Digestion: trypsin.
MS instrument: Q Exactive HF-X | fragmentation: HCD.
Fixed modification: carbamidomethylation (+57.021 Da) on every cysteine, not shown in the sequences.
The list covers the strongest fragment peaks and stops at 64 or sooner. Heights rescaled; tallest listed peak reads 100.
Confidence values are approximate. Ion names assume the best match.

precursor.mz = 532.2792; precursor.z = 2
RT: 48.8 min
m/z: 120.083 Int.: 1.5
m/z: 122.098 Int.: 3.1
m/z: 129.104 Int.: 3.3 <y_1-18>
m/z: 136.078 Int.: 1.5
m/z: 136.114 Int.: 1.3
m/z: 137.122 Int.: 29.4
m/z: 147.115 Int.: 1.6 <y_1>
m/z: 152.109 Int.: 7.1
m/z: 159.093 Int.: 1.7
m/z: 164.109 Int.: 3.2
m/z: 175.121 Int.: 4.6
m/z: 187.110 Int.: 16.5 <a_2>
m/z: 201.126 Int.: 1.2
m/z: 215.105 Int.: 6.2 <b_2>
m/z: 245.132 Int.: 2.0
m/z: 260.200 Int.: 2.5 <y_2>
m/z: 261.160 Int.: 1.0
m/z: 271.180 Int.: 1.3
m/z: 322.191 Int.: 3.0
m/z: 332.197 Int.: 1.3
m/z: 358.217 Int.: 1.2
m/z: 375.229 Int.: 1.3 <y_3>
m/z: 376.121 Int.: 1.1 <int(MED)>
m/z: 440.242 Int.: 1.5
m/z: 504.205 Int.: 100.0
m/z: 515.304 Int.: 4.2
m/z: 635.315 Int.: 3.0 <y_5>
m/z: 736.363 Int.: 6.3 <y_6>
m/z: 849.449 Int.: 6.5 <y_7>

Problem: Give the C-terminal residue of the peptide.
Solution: Lysine (K).

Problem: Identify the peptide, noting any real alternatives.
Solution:
#1 DVLTMEDLK (prob. 99%)

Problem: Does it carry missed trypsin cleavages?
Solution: Missed sites: 0.

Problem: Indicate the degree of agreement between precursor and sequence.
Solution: The deviation from the calculated m/z of 532.2706 is +16.1 ppm.

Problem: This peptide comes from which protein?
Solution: RNA-binding transcriptional accessory protein (CKN69_05935, A0A2R8A344, Carnobacterium divergens), residues 643 to 651 (other genes whose proteins hold it: 2).

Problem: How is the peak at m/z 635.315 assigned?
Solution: Ion y_5 is the peak at m/z 635.315: the last 5 residues (MEDLK), charge 1+.